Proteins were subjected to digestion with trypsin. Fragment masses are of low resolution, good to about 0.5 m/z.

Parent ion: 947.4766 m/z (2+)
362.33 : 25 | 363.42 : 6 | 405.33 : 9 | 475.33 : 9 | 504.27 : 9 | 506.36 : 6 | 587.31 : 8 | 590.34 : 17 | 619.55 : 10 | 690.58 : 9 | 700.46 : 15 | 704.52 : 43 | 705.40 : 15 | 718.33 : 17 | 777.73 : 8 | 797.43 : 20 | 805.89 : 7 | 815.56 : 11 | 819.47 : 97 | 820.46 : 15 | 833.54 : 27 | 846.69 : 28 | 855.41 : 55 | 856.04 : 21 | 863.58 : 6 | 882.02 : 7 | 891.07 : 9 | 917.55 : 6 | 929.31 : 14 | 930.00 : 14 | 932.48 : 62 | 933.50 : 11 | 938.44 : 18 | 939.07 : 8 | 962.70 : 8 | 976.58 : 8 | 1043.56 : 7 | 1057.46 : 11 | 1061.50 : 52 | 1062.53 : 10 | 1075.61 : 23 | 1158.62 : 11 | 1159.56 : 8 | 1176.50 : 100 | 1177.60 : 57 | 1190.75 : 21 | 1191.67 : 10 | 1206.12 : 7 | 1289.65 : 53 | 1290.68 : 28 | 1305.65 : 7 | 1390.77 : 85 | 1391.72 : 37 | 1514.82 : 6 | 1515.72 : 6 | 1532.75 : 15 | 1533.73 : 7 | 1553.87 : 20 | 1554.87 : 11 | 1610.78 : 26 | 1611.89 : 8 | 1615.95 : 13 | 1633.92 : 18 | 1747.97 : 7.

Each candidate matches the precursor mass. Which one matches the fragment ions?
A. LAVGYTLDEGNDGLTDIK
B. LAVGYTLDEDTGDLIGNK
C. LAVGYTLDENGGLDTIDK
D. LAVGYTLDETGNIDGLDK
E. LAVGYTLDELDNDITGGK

E, i.e. LAVGYTLDELDNDITGGK.

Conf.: high
Identified fragments:
ion	m/z
y4	362.33
y4 13C	363.42
y5	475.33
b5	504.27
b6-H2O	587.31
y6	590.34
a7	690.58
b7-H2O	700.46
y7	704.52
y7 13C	705.40
b7	718.33
y14^2+	777.73
y15^2+	805.89
b8-H2O	815.56
y8	819.47
y8 13C	820.46
b8	833.54
y16-H2O^2+	846.69
y16^2+	855.41
y17-H2O^2+	882.02
y17^2+	891.07
y9	932.48
y9 13C	933.50
precursor-H2O^2+	938.44
b9	962.70
y10-H2O	1043.56
y10	1061.50
y10 13C	1062.53
b10	1075.61
y11-H2O	1158.62
y11	1176.50
y11 13C	1177.60
b11	1190.75
b11 13C	1191.67
y12	1289.65
y12 13C	1290.68
y13	1390.77
y13 13C	1391.72
b14-H2O	1514.82
b14	1532.75
b14 13C	1533.73
y14	1553.87
y14 13C	1554.87
y15	1610.78
y15 13C	1611.89
b15-H2O	1615.95
b15	1633.92
b17	1747.97